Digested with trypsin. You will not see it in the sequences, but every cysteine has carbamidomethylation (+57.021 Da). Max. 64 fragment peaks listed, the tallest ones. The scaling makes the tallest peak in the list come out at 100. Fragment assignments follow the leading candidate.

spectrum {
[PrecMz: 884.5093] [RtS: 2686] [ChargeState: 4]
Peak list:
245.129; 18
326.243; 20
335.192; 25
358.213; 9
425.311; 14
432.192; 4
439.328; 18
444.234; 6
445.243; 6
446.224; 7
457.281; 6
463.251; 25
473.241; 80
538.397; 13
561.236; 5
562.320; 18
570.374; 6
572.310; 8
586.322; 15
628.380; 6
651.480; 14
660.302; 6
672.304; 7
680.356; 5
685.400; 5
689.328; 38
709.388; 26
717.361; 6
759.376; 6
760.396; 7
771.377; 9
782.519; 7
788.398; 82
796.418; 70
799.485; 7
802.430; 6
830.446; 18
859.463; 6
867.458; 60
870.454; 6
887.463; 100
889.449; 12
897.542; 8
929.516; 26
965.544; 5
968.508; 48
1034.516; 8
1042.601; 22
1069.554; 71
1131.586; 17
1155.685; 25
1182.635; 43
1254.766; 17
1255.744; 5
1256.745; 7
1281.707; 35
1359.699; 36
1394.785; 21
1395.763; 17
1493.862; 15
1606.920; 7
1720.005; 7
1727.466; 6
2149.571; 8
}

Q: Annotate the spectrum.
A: 335.192 is y3 +TSK, 463.251 is y4 +Q, 562.320 is y5 +V, 709.388 is y6 +F, 796.418 is y7 +S, 867.458 is y8 +A, 968.508 is y9 +T, 1069.554 is y10 +T, 1182.635 is y11 +L, 1281.707 is y12 +V, 1394.785 is y13 +I, 1493.862 is y14 +V, 689.328 is b6, 788.398 is b7 +V, 887.463 is b8 +V, 444.234 is b8 2+, 1131.586 is b10 +PF, 1359.699 is b12 +ID, 680.356 is b12 2+, 445.243 is y4-H2O, 446.224 is y4-NH3, 672.304 is b6-NH3, 771.377 is b7-NH3, 245.129 is int. PF, 326.243 is int. LVL, 358.213 is int. PFI, 425.311 is int. VLLV, 432.192 is int. SMNV, 439.328 is int. LVLL, 457.281 is int. VPFI, 473.241 is int. PFID, 586.322 is int. PFIDI, 717.361 is int. PFIDIM

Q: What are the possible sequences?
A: KVESMNVVPFIDIMLVLLVIVLTTASFVQTSK (90%)

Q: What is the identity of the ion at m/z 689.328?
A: m/z 689.328 is b6: the first 6 residues (KVESMN), charge 1+.

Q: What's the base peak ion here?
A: m/z 887.463, ion b8, the first 8 residues (KVESMNVV), charge 1+.

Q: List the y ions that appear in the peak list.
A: y3, y4, y5, y6, y7, y8, y9, y10, y11, y12, y13 and y14.

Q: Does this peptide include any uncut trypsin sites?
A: n = 1; after K1.